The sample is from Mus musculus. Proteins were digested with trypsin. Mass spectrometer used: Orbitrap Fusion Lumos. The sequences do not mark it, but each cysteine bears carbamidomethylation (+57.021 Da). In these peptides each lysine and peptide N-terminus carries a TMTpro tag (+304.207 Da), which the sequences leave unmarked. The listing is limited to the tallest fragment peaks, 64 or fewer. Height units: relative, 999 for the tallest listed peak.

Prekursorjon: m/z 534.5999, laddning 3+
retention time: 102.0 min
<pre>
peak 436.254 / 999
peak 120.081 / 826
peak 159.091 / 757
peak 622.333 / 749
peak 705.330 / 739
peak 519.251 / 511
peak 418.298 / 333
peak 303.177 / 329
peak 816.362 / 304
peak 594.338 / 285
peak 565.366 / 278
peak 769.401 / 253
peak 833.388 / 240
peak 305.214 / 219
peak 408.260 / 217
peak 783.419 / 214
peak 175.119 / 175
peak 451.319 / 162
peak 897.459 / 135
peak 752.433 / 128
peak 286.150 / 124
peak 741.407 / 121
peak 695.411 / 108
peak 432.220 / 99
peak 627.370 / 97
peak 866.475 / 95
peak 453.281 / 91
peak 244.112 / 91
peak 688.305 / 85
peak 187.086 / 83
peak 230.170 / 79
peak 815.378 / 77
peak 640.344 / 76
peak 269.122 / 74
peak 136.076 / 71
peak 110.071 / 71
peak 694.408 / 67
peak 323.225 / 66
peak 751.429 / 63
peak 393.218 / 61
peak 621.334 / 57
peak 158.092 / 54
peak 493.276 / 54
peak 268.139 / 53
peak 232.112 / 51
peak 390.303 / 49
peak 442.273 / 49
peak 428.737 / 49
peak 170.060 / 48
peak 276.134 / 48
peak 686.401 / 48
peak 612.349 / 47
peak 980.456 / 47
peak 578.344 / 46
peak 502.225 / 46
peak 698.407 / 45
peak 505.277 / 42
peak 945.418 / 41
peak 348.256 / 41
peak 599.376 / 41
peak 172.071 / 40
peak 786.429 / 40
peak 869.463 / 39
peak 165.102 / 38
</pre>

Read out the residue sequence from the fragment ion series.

A precursor at m/z 534.5999 with charge 3+ means a neutral mass of 1600.778 Da.

y ions in order from the C-terminus, measured from water plus a proton (19.018):
y1 175.119: +156.101 = R
y2 303.177: +128.058 = Q
y3 432.220: +129.043 = E
y4 519.251: +87.031 = S
y5 705.330: +186.079 = W
y6 833.388: +128.058 = Q
y7 980.456: +147.068 = F
Delta (MH+ - last y): 621.33 = a gap consistent with M + W, after taking off the terminal +304.21

b series | from N-terminus | start H+ (1.007):
b1 436.254: +435.247 = M with the terminal +304.21
b2 622.333: +186.079 = W
b3 769.401: +147.068 = F
b4 897.459: +128.058 = Q

Result: MWFQWSEQR, 1600.778 Da (calculated).

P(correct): 99%
Annotated peaks: 436.25: b1, 120.08: immonium F, 159.09: immonium W, 622.33: b2, 705.33: y5, 519.25: y4, 303.18: y2, 816.36: y6-NH3, 594.34: a2, 769.40: b3, 833.39: y6, 305.21: intact tag, 408.26: a1, 175.12: y1, 897.46: b4, 286.15: y2-NH3, 741.41: a3, 432.22: y3, 688.31: y5-NH3, 815.38: y6-H2O, 158.09: y1-NH3, 276.13: int. FQ, 980.46: y7, 502.23: y4-NH3, 869.46: a4